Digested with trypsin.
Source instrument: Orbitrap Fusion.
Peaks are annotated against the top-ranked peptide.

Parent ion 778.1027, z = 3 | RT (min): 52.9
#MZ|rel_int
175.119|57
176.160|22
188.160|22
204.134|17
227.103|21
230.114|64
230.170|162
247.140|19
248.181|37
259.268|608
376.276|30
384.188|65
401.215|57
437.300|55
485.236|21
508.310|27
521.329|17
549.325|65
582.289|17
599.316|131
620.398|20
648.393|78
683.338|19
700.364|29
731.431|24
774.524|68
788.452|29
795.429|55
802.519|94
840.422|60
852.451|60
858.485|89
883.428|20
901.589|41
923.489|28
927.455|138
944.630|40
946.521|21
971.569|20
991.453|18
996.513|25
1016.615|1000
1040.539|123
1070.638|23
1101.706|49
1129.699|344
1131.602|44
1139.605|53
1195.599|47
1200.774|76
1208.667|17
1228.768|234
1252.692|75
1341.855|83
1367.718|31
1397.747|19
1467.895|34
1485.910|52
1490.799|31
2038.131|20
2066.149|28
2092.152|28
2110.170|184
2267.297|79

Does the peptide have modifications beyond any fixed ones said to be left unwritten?
Yes. Reportable: a TMT 6/10/11-plex tag on the N-terminus, a TMT 6/10/11-plex tag on K2 and oxidation on M11.

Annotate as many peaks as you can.
y1 175.119
y3 401.215
y5 599.316
y6 700.364
y9 991.453
b3 802.519
b4 901.589
b5 1016.615
b6 1129.699
b7 1228.768
b8 1341.855
b10 1485.910
y3-NH3 384.188
y4-NH3 485.236
y5-NH3 582.289
y6-NH3 683.338
y8-CH4SO 840.422
y9-CH4SO 927.455
y10-CH4SO 1040.539
y11-CH4SO 1139.605
y12-CH4SO 1252.692
y13-CH4SO 1367.718
b10-H2O 1467.895
b12-H2O^2 858.485
a3 774.524
a6 1101.706
a7 1200.774
int. PE 227.103
cleaved tag 230.170

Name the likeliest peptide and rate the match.
[TMT6plex]-SK[TMT6plex]QVDLVLSGM[Oxidation]TPTPER, probability 0.99

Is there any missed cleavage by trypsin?
1: after K2.

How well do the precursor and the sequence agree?
With a calculated m/z of 778.1031, the error comes to -0.5 ppm.

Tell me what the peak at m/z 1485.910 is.
The identity of the m/z 1485.910 peak is b10: the first 10 residues (SKQVDLVLSG), charge 1+.